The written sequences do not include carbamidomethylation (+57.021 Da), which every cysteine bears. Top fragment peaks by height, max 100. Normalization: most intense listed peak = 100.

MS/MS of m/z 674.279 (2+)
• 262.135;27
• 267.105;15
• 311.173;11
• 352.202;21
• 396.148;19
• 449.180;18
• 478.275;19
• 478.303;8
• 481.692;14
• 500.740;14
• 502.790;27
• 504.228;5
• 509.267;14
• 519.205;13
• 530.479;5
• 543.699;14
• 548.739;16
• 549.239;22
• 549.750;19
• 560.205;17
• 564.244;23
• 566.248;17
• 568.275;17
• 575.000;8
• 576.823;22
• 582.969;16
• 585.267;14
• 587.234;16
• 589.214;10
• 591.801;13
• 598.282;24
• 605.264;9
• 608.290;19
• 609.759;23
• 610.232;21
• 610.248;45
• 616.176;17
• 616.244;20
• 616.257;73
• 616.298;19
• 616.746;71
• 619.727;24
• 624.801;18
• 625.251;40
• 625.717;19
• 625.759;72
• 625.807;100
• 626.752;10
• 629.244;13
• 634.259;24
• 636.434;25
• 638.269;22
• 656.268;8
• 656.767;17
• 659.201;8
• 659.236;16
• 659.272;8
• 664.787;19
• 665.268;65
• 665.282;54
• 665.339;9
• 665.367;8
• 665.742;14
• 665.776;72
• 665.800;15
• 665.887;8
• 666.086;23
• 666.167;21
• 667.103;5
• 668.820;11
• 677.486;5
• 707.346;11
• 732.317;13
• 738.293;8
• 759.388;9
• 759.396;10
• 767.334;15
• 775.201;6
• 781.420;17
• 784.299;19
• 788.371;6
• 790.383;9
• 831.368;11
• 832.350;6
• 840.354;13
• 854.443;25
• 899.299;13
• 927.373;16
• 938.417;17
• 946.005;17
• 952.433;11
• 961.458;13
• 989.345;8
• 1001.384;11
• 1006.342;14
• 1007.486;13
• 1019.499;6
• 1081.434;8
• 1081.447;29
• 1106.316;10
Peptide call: EHEADTANMSDK
Reliability: 0.90
Chemical formula: C52H82N16O24S | Calculated monoisotopic mass: 1346.5409 Da | Matched intensity: 14% | Cleavages seen: 5 of 11 | Protein match: N-alpha-acetyltransferase 15, NatA auxiliary subunit (NAA15, Q9BXJ9) | Protein's organism: Homo sapiens | Precursor neutral mass: 1346.543 Da
Assignments: 262.135: y2, 267.105: b2, 396.148: b3, 449.180: b4-H2O, 543.699: b10^2+, 609.759: y11^2+, 665.268: parent-H2O^2+, 665.282: y6, 1081.447: y10

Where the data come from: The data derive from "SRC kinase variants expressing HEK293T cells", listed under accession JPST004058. The sample analysed here came from Homo sapiens. Digestion was done with trypsin.